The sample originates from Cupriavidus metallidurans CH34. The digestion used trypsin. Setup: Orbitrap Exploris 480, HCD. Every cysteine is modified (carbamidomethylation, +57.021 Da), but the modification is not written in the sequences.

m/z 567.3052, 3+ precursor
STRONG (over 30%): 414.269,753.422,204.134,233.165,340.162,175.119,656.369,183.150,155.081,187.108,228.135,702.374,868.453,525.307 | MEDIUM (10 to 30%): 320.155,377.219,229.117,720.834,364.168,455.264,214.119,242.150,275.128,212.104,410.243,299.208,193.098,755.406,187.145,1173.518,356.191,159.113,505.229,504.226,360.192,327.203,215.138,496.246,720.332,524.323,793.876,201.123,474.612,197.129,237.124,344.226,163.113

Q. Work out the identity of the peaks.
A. 204.134: y2+, 159.113: y3++, 414.269: y4+, 656.369: y6+, 753.422: y7+, 377.219: y7++, 868.453: y8+, 214.119: b3+, 327.203: b4+, 455.264: b5+, 187.108: y2-NH3+, 299.208: y3-H2O+, 525.307: y5-NH3+, 228.135: internal-GGL, 340.162: internal-PNQ, 356.191: internal-GGLQ

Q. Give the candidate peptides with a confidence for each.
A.
1. VGGLQYTIDPNQPIGK - 0.99

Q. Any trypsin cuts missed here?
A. No.

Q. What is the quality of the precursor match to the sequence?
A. The calculated m/z equals 567.3053; accordingly, the error equals -0.2 ppm.

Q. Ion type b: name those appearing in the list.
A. b3, b4 and b5.

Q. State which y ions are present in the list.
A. y2, y3, y4, y6, y7 and y8.